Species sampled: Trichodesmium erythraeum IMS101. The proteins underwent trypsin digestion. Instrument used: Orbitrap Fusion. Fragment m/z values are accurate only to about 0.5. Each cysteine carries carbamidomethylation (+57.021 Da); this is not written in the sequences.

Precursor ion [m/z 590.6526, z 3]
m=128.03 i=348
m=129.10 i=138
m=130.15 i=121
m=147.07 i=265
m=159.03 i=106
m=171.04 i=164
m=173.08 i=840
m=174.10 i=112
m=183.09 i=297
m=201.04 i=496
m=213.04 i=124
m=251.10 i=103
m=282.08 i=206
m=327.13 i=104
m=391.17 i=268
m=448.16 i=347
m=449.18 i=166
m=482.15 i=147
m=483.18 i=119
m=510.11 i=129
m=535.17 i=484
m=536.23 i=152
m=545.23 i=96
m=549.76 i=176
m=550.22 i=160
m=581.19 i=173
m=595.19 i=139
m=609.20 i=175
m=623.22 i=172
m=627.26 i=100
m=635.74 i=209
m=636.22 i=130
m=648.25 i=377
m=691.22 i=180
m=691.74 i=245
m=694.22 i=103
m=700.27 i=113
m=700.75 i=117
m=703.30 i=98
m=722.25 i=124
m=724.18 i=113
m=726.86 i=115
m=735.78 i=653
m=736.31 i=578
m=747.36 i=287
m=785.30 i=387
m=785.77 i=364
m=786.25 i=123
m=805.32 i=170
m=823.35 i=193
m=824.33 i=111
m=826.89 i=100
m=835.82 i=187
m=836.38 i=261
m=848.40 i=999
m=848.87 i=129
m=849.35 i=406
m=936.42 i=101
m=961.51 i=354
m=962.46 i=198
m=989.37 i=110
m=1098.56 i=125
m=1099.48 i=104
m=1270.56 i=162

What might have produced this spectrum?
{"VTVAEGDHITVLSGPFK": "secure"}

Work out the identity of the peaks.
- 147.07: y1
- 173.08: a2
- 183.09: b2-H2O
- 201.04: b2
- 282.08: b3-H2O
- 391.17: y3
- 448.16: y4
- 482.15: b5-H2O
- 535.17: y5
- 536.23: y5 M+1
- 549.76: y10^2
- 635.74: y12^2
- 648.25: y6
- 700.75: y13^2
- 735.78: y14^2
- 747.36: y7
- 785.30: y15^2
- 826.89: y16-H2O^2
- 836.38: y16^2
- 848.40: y8
- 961.51: y9
- 962.46: y9 M+1
- 1098.56: y10
- 1099.48: y10 M+1
- 1270.56: y12

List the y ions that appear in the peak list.
y1, y3, y4, y5, y6, y7, y8, y9, y10, y12, y13, y14, y15 and y16.

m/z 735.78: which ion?
m/z 735.78 is identified as y14^2, representing the last 14 residues (AEGDHITVLSGPFK), charge 2+.